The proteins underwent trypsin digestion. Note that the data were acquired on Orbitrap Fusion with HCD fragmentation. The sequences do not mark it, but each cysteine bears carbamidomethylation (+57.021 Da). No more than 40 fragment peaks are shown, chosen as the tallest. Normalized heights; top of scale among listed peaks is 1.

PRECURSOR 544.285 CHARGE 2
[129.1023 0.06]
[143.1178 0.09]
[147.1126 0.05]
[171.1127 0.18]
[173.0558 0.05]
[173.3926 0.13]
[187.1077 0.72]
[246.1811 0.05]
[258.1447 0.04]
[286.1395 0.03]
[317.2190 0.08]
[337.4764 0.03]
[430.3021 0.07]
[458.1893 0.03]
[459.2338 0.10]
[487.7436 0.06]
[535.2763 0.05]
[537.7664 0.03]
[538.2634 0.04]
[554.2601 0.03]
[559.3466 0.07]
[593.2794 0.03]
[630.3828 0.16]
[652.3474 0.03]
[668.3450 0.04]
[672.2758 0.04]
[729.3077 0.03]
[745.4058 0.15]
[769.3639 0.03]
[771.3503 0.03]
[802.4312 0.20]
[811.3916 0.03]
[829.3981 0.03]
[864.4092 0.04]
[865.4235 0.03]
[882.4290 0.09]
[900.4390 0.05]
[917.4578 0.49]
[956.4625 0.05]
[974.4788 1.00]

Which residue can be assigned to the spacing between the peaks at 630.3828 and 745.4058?
A residue mass of 115.0269, that of aspartate (D), matches the observed gap of 115.0230.

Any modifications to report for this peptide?
Yes. Modification list: deamidation on N3.

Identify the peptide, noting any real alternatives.
LGN[Deamidated]GDAELAVK
How sure: almost certain, 99%
Other possibilities: none found

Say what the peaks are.
y1-H2O	129.1023
a2	143.1178
y1	147.1126
b2	171.1127
GN[Deamidated] internal	173.0558
y2	246.1811
a3	258.1447
b3	286.1395
y3	317.2190
y4	430.3021
b5	458.1893
y9(2+)	459.2338
y10(2+)	487.7436
prec-H2O(2+)	535.2763
y5	559.3466
y6	630.3828
y7	745.4058
b8	771.3503
y8	802.4312
y9-NH3	900.4390
y9	917.4578
y10-H2O	956.4625
y10	974.4788